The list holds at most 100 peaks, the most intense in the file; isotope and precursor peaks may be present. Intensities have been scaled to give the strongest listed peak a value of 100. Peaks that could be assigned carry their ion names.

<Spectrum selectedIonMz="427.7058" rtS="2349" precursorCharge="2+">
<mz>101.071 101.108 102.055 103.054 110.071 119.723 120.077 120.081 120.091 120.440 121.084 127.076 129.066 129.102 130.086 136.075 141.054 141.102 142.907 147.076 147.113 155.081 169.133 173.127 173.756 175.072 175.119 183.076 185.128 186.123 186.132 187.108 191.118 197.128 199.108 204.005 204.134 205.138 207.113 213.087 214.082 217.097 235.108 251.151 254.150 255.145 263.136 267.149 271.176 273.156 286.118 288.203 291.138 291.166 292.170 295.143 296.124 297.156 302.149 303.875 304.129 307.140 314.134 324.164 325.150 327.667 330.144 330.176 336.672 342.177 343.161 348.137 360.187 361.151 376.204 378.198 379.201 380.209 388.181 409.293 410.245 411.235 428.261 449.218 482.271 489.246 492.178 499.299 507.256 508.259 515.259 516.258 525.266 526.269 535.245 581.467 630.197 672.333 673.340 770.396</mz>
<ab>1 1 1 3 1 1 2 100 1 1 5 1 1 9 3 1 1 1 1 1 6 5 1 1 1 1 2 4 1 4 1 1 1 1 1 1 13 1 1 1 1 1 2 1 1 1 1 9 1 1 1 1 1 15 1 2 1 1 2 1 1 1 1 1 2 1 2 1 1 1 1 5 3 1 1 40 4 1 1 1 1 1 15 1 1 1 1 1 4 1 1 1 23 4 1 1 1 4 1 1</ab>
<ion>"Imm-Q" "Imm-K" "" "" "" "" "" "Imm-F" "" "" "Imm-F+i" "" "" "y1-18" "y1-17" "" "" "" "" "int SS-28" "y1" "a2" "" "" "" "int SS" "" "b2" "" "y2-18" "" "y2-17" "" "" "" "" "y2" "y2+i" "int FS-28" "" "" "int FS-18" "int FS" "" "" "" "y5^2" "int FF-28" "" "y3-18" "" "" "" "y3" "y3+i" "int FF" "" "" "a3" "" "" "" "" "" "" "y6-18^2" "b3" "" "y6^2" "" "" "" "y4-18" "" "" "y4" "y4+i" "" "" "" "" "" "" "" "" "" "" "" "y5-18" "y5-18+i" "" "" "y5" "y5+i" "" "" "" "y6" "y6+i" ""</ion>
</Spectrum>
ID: [-17.0265]-QAFFSSGK
Reliability: 99%
Calculated mass: 853.3970 Da
Error: +0.0 ppm
Bonds covered: 6 of 7
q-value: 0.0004
Taxon: Homo sapiens

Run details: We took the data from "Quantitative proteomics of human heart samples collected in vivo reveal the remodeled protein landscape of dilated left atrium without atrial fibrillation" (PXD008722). Species of origin: Homo sapiens. Experimental condition: material: right atrium biopsy; clinical group: mitral valve regurgitation; fraction: 1. Digestion of the proteins employed trypsin. Data were collected with HCD fragmentation on Q Exactive.